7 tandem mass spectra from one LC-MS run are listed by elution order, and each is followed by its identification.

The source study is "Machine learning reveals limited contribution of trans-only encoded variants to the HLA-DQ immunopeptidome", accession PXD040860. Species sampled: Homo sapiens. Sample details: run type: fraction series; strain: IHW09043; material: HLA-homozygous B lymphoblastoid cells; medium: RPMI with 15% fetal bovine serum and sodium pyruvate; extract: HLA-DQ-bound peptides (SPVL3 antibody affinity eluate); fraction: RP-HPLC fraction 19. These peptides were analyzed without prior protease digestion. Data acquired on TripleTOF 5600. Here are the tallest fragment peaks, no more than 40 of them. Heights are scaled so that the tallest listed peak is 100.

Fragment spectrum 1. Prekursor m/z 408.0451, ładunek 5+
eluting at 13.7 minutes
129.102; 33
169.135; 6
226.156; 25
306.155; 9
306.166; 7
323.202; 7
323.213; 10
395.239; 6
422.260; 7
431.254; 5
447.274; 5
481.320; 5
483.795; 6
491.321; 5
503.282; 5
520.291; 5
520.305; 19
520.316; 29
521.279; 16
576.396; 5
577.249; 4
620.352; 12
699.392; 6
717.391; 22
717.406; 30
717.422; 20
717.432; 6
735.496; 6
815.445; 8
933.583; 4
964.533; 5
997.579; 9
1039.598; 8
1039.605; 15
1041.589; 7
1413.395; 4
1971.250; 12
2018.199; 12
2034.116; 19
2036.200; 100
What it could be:
  NLRM(+15.99)KLPKPPKPVSKMR, strong, 90%
Elemental formula: C90H162N28O21S2; Calculated mass: 2035.1911 Da; Explained intensity: 43%; Cleavages seen: 6 of 16
Peak labels: y2 306.16; y11³⁺ 422.26; y4-H2O 503.28; y9²⁺ 520.31; y4 521.28; y5 620.35; y6-H2O 699.39; y6 717.41; b8 997.58; y9 1039.61; prec 2036.20

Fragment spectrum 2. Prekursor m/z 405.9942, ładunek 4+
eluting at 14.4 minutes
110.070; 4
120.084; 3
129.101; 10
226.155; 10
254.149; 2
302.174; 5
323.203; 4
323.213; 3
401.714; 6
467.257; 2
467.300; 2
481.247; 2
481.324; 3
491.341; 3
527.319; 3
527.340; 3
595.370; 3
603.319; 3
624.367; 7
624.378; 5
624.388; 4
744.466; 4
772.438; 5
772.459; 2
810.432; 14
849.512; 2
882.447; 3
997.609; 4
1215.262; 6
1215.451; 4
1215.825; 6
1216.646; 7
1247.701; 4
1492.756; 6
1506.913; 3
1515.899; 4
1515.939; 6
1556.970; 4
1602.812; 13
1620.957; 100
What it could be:
  NLRM(+15.99)KLPKPPKPVS, strong, 90%
Elemental formula: C73H129N21O18S; Calculated mass: 1619.9545 Da; Explained intensity: 12%; Cleavages seen: 6 of 13
Peak labels: y3 302.17; y5 527.32; b5-CH4SO 595.37; y6 624.37; b6 772.46; y8 849.51; b8 997.61; y13 1506.91; b13 1515.94

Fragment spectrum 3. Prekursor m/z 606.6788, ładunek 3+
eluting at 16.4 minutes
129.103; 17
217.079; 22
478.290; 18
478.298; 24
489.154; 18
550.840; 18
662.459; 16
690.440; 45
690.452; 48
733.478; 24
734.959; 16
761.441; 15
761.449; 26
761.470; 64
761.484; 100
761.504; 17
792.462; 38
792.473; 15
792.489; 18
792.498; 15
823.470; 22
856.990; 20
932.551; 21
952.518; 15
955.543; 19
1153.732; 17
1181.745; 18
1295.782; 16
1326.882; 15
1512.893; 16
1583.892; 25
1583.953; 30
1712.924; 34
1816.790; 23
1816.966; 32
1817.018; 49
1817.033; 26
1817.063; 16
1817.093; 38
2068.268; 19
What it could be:
  IAHRIVAPGKGILAADES, strong, 90%
Elemental formula: C80H136N24O24; Calculated mass: 1817.0159 Da; Explained intensity: 27%; Cleavages seen: 7 of 17
Peak labels: y2-H2O 217.08; b4 478.29; b11²⁺ 550.84; b6 690.44; b15²⁺ 734.96; b7 761.48; b16²⁺ 792.47; b17²⁺ 856.99; b16 1583.95

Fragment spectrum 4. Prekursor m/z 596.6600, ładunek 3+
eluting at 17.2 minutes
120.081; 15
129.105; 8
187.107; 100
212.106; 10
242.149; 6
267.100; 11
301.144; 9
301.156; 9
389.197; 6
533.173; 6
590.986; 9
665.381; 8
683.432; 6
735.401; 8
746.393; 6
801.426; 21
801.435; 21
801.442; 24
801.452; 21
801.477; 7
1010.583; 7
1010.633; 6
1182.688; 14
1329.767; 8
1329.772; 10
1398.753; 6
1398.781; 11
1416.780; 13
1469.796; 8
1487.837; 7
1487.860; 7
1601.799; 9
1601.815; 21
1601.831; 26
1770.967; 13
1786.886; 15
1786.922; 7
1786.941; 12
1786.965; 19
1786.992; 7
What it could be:
  KVDKVIQAQTAFSANPA, strong, 90%
Elemental formula: C79H130N22O25; Calculated mass: 1786.9577 Da; Explained intensity: 47%; Cleavages seen: 7 of 16
Peak labels: imm. F 120.08; y2 187.11; IQ internal 242.15; y3 301.16; prec-NH3³⁺ 590.99; b12²⁺ 665.38; b6 683.43; b14-H2O²⁺ 735.40; b15²⁺ 801.44; b9 1010.58; b11 1182.69; b12 1329.77; b13-H2O 1398.78; b13 1416.78; b14-H2O 1469.80; b14 1487.84

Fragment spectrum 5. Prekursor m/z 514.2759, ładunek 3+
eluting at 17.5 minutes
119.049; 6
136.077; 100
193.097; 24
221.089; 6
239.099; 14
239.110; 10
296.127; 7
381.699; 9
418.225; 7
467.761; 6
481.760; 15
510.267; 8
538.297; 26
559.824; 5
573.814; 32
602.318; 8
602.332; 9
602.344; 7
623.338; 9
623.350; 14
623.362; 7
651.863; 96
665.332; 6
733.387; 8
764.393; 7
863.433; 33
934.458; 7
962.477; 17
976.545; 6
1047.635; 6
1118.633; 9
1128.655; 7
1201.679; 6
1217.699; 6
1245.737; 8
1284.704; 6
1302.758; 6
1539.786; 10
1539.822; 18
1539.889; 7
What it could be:
  TPDKVNHAVLAVGYG, very strong, 99%
Elemental formula: C69H109N19O21; Calculated mass: 1539.8045 Da; Explained intensity: 59%; Cleavages seen: 7 of 14
Peak labels: imm. Y 136.08; y2 239.10; y3 296.13; b9²⁺ 481.76; b10²⁺ 538.30; b11²⁺ 573.81; b12²⁺ 623.35; b13²⁺ 651.86; b14²⁺ 733.39; b8 863.43; b13-H2O 1284.70

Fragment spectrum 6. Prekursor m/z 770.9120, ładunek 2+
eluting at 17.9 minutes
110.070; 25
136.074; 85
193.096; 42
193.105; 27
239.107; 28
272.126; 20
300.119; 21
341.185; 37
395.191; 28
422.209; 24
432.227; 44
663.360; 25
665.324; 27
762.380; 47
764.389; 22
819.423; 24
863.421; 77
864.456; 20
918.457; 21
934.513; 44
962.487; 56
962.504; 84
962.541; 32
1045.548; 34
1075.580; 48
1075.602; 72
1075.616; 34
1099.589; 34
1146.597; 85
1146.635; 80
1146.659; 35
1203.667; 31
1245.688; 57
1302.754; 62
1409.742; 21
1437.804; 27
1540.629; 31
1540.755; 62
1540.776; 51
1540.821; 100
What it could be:
  TPDKVNHAVLAVGYG, very strong, 99%
Elemental formula: C69H109N19O21; Calculated mass: 1539.8045 Da; Explained intensity: 37%; Cleavages seen: 7 of 14
Peak labels: imm. H 110.07; imm. Y 136.07; y2 239.11; y4 395.19; b8²⁺ 432.23; b8 863.42; a9 934.51; b9 962.50; b10 1075.58; y11 1099.59; b11 1146.64; b12 1245.69

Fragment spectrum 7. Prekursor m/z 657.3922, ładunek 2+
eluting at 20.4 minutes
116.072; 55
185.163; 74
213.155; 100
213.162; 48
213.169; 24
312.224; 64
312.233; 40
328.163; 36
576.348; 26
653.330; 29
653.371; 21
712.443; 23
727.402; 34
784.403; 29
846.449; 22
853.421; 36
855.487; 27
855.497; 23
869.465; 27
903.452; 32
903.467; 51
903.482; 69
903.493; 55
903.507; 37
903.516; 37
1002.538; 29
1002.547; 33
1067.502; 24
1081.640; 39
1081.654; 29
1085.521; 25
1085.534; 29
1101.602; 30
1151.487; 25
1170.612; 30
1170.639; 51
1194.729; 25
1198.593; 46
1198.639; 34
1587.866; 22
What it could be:
  LVVVGGGGVGKSALT, strong, 90%
Elemental formula: C58H104N16O18; Calculated mass: 1312.7715 Da; Explained intensity: 23%; Cleavages seen: 5 of 14
Peak labels: a2 185.16; b2 213.16; b3 312.22; y11 903.49; y12 1002.55; b13 1081.64; b14 1194.73